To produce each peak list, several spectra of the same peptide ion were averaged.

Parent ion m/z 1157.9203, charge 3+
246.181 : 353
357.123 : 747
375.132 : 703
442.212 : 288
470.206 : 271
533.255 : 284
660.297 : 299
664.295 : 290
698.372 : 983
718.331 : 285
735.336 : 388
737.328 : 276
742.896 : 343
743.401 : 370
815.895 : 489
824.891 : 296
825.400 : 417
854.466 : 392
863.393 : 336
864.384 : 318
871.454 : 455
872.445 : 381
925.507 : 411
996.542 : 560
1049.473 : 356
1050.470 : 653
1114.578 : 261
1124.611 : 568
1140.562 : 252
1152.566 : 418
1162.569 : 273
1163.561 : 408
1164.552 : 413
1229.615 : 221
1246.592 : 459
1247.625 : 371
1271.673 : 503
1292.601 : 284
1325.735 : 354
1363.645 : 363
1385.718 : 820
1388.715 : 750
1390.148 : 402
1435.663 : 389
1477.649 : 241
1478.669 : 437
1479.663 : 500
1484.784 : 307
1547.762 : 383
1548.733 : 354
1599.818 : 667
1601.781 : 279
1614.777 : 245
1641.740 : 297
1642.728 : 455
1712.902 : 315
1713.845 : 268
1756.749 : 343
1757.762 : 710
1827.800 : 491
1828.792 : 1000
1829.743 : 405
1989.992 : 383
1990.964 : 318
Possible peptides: {"E[Glu->pyro-Glu]LEETIRPYDM[Oxidation]GITLLDVNFQAARPPEEVK": "90%"}
Molecular formula: C154H243N39O50S
Calculated monoisotopic mass: 3470.7392 Da
Intensity explained: 25%
Backbone bonds with an ion: 11 of 29
Protein match: Modulator of FtsH protease HflK (hflK, P0ABC7)
Protein positions: 219-248
Order taken from the database: E1-L15, P25-E28, V29-K30
Peak annotations:
m/z 246.181: y(2)
m/z 698.372: y(6)
m/z 742.896: y(13)(2+)
m/z 743.401: y(13)(2+)+i
m/z 854.466: y(7)
m/z 925.507: y(8)
m/z 996.542: y(9)
m/z 1124.611: y(10)
m/z 1271.673: y(11)
m/z 1385.718: y(12)
m/z 1484.784: y(13)
m/z 1599.818: y(14)
m/z 1712.902: y(15)

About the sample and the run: Taxon: Escherichia coli. The data were collected using HCD fragmentation.